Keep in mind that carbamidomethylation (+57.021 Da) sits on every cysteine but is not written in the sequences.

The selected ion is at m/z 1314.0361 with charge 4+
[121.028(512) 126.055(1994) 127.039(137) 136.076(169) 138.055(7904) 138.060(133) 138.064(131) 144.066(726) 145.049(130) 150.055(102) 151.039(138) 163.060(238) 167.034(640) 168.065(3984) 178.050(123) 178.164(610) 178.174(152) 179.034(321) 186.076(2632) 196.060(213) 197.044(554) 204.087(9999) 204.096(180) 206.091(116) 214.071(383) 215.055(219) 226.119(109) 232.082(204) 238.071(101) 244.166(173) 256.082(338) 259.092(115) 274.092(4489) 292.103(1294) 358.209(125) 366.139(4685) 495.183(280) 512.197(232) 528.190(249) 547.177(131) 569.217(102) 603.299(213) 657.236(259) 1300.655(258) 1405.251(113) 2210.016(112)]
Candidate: unassigned

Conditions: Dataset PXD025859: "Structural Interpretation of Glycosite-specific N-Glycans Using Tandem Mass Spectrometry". The sample: organism: Mus musculus; material: brain; treatment: untreated; extract: C18 desalting, MAX then HILIC glycopeptide enrichment. Digestion: trypsin. The measurements used Orbitrap Fusion Lumos as the mass spectrometer and HCD for fragmentation.